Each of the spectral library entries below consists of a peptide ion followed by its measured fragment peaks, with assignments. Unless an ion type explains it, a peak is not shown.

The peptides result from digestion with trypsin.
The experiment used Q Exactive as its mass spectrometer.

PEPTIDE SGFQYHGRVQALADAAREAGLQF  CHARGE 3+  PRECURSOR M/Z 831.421
101.071(33) imm. Q,
110.071(9) imm. H,
120.081(100) imm. F,
136.075(6) imm. Y,
143.117(8) int GL-28,
166.086(36) y1,
171.112(10) int GL,
276.134(10) y2-18,
277.116(6) y2-17,
300.156(5) int LAD,
420.187(14) b4,
467.217(8) b8^2,
580.782(23) b10^2,
583.247(7) b5,
616.301(24) b11^2,
672.846(6) b12^2,
708.367(4) b13^2,
765.879(4) b14^2,
825.741(5) p-17^3,
886.972(15) y17^2,
891.466(9) y8,
946.986(5) y18-17^2,
955.499(29) y18^2,
962.504(16) y9,
1015.002(4) b19^2,
1028.519(6) y19-17^2,
1037.031(17) y19^2,
1043.513(13) b20^2,
1077.527(17) y10,
1100.054(23) b21^2,
1148.566(22) y11,
1164.085(10) b22^2,
1164.579(15) b22^2 isotope,
1261.653(6) y12,
1332.692(5) y13
Probability: 99%

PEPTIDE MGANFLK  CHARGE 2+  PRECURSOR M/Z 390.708
104.053(100) imm. M,
120.081(9) imm. F,
129.066(2) int GA,
129.102(16) y1-18,
130.086(13) y1-17,
147.112(18) y1,
161.074(5) a2,
186.086(3) int AN,
189.069(9) b2,
243.108(7) int GAN,
260.198(4) y2,
333.157(2) int ANF,
375.204(2) int NFL,
407.264(6) y3,
504.275(3) y4-17,
521.306(5) y4,
592.345(10) y5,
632.340(2) y6-17,
649.366(46) y6
Probability: 99%